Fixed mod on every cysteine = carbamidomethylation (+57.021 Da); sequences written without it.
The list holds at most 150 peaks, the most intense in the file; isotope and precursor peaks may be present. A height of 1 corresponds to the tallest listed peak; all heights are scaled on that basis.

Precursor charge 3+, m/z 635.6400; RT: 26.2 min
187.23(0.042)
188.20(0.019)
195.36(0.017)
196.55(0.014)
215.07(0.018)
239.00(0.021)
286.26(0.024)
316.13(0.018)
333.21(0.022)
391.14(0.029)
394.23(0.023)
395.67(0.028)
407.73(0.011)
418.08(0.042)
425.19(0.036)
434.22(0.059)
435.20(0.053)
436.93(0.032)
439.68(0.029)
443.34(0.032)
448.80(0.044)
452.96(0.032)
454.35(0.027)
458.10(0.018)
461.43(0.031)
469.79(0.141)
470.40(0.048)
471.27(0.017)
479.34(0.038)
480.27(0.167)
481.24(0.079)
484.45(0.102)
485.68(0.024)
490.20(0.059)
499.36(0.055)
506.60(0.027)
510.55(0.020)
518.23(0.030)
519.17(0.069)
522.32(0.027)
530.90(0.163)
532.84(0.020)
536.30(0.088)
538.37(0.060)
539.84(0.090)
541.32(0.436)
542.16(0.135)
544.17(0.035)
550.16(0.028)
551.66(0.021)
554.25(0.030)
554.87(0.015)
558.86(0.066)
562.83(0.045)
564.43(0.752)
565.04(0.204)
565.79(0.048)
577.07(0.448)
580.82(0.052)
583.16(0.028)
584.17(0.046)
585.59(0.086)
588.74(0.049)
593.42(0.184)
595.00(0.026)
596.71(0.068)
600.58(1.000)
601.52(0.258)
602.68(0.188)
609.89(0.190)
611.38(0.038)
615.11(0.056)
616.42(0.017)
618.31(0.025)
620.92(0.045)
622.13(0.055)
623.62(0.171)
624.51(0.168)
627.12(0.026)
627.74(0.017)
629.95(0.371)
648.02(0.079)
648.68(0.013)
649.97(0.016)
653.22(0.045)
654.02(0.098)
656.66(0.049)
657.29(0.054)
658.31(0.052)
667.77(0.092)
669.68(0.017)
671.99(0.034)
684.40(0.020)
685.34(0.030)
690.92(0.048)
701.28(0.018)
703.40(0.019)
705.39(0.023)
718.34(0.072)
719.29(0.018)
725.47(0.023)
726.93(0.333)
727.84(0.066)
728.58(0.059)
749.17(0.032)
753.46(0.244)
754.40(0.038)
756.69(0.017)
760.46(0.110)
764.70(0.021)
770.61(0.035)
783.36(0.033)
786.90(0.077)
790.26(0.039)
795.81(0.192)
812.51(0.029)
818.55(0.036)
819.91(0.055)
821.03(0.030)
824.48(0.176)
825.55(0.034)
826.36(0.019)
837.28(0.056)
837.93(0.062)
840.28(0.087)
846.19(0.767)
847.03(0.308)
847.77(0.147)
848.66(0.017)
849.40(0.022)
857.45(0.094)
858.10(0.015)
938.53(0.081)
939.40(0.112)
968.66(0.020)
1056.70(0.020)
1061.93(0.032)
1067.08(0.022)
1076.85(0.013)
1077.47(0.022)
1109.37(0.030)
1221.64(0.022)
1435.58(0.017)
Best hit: TITHFTEHNACLFSAR 0.99
Mass error: -0.9 ppm | Bonds covered: 11 of 15 | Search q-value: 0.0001 | Protein match: Microcompartment protein EutL (eutL, A0AAC9QXG6) | Protein's organism: Eubacterium limosum | Precursor neutral mass: 1903.898 Da | Order taken from the database: T1-I2, T6-E7, S14-R16
Interpreted peaks:
| m/z | ion |
|---|---|
| 333.21 | y3 |
| 480.27 | y4 |
| 593.42 | y5 |
| 753.46 | y6 |
| 824.48 | y7 |
| 938.53 | y8 |
| 469.79 | y8^2 |
| 538.37 | y9^2 |
| 726.93 | y12^2 |
| 795.81 | y13^2 |
| 530.90 | y13^3 |
| 846.19 | y14^2 |
| 564.43 | y14^3 |
| 600.58 | b5 |
| 484.45 | b8^2 |
| 541.32 | b9^2 |
| 577.07 | b10^2 |
| 187.23 | a2 |
| 629.95 | p-18^3 |
| 601.52 | b5 13C |
| 754.40 | y6 13C |
| 825.55 | y7 13C |

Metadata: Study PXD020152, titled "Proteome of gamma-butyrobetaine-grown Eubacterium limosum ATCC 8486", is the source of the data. Biological source: Eubacterium limosum. The digestion used trypsin. Measurements were performed with Orbitrap Fusion as the instrument. Fragments were measured at unit resolution, so match them within 0.5 m/z.